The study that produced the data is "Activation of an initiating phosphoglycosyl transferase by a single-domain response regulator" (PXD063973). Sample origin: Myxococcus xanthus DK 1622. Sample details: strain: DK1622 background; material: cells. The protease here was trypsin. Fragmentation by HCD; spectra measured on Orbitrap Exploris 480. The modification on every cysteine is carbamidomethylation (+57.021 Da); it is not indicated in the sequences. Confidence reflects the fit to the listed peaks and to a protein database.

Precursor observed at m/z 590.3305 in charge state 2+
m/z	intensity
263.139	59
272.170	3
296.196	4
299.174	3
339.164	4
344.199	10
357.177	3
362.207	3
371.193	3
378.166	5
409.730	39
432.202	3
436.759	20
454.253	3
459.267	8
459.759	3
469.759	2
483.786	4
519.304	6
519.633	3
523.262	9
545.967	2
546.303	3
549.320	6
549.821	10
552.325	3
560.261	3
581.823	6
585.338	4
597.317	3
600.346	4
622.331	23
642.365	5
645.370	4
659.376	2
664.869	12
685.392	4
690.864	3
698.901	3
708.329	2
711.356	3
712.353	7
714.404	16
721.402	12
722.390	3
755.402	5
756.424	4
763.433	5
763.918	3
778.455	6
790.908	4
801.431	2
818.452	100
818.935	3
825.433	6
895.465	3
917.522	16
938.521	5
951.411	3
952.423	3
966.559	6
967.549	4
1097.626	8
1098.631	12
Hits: {"YVVPVVANYR": "very high"}
Modifications: none
Mass error: +1.4 ppm
Explained intensity: 51%
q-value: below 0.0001
Protein match: Endonuclease MutS2 (mutS2, Q1D4Q8)
Residues: 198-207
Taxon: Myxococcus xanthus
Neutral mass: 1178.646 Da
Peak identities: 263.139 b(2), 296.196 internal VVP, 344.199 b(3)-H2O, 362.207 b(3), 409.730 y(7) 2+, 523.262 y(4), 622.331 y(5), 721.402 y(6), 801.431 y(7)-NH3, 818.452 y(7), 917.522 y(8)